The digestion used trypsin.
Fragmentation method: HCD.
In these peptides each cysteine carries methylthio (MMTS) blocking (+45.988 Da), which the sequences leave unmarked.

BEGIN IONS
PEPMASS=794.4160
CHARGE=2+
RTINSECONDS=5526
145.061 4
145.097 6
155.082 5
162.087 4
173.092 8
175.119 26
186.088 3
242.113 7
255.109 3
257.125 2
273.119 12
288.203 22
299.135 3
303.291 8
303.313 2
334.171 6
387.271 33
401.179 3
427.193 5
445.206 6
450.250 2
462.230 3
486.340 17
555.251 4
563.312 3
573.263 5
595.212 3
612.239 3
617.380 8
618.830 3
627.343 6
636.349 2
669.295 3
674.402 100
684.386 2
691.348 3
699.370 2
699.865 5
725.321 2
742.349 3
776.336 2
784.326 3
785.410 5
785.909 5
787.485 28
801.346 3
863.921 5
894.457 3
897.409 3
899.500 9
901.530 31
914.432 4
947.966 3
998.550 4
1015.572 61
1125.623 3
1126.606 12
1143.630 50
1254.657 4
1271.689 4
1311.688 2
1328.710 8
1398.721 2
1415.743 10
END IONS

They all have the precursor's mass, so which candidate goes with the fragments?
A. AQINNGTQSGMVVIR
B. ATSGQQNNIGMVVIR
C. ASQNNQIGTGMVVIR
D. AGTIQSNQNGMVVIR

The answer is ATSGQQNNIGMVVIR, option B. Looking at matched b and y ions, we get 7 for A, 19 for B, 8 for C and 7 for D.

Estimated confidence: 99%
Interpreted peaks: y1 at 175.119 | y2 at 288.203 | y3 at 387.271 | y4 at 486.340 | y5 at 617.380 | y6 at 674.402 | y7 at 787.485 | y8 at 901.530 | y9 at 1015.572 | y10 at 1143.630 | y11 at 1271.689 | y11++ at 636.349 | y12 at 1328.710 | y13 at 1415.743 | b2 at 173.092 | b5 at 445.206 | b6 at 573.263 | b8 at 801.346 | b9 at 914.432 | y9-NH3 at 998.550 | y10-NH3 at 1126.606 | y11-NH3 at 1254.657 | y12-NH3 at 1311.688 | y13-NH3 at 1398.721 | y13-H2O++ at 699.370 | y13-NH3++ at 699.865 | b2-H2O at 155.082 | b3-H2O at 242.113 | b4-H2O at 299.135 | b5-H2O at 427.193 | b6-H2O at 555.251 | b7-H2O at 669.295 | b8-NH3 at 784.326 | b9-NH3 at 897.409 | a2 at 145.097 | prec-H2O++ at 785.410 | prec-NH3++ at 785.909 | internal-SG at 145.061 | internal-GQ at 186.088 | internal-SGQ-H2O at 255.109 | internal-QQ at 257.125 | internal-SGQ at 273.119 | internal-SGQQ at 401.179